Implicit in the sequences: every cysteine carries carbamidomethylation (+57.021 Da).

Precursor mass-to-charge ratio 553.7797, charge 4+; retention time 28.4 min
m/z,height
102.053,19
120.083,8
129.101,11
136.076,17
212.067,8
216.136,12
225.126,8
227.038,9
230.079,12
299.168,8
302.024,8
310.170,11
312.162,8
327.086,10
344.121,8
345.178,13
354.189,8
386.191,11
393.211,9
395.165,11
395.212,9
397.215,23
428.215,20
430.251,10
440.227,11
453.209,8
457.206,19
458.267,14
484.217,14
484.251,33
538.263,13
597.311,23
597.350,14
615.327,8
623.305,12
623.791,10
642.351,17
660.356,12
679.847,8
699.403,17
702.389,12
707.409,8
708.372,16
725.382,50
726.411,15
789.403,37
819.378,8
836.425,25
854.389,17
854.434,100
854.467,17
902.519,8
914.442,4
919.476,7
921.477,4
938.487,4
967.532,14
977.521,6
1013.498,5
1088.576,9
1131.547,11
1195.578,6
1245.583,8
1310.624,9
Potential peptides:
- SKELTTEIDNNIEQISSYK: 99%
PTMs: none
Formula: C94H154N24O37
Monoisotopic mass: 2211.0907 Da
Precursor mass error: -0.4 ppm
Matched intensity: 53%
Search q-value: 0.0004
Species: Homo sapiens
Residues the ladder does not order: S1-K2, I15-S16, Y18-K19
Matched peaks: imm Y = 136.076, b2 = 216.136, int DN = 230.079, y5++ = 299.168, y2 = 310.170, int DNN = 344.121, b3 = 345.178, y6-H2O++ = 354.189, b7-H2O++ = 386.191, y3 = 397.215, int IDNN = 457.206, b4 = 458.267, y8++ = 484.251, b11++ = 623.305, b6-H2O = 642.351, b6 = 660.356, b12++ = 679.847, y6 = 725.382, b7 = 789.403, y7-H2O = 836.425, y7 = 854.434, b10 = 1131.547, y10 = 1195.578, b11 = 1245.583, y11 = 1310.624

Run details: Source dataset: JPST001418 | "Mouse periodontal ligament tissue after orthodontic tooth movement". Species of origin: Mus musculus. Protease: trypsin. Acquisition was done on TripleTOF 5600.